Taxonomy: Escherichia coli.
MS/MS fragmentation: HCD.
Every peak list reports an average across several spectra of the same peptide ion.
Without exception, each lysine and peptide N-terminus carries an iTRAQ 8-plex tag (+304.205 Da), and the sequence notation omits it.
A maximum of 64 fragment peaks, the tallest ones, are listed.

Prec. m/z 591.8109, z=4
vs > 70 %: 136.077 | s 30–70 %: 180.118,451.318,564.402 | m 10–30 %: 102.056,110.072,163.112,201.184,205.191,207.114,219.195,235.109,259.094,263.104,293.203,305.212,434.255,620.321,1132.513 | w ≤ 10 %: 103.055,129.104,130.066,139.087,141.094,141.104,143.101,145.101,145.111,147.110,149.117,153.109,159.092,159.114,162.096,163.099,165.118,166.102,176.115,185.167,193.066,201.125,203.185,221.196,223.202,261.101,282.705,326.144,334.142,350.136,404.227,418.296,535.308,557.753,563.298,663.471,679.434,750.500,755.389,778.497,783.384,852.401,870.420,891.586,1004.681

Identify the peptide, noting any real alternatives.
{"EEGYSFDFAYTSVLK": "99%"}

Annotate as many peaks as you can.
451.318 = y1, 564.402 = y2, 282.705 = y2++, 663.471 = y3, 750.500 = y4, 434.255 = b1, 563.298 = b2, 620.321 = b3, 783.384 = b4, 870.420 = b5, 1132.513 = b7, 852.401 = b5-H2O, 535.308 = a2, 755.389 = a4, 207.114 = internal SF-CO, 235.109 = internal SF, 263.104 = internal FD, 334.142 = internal DFA, 350.136 = internal EGY, 102.056 = imm(E), 136.077 = imm(Y), 305.212 = whole tag

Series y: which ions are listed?
y1, y2, y3 and y4.

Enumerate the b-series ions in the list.
b1, b2, b3, b4, b5 and b7.

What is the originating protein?
2,3-bisphosphoglycerate-dependent phosphoglycerate mutase (gpmA, P62707), residues 47 to 61.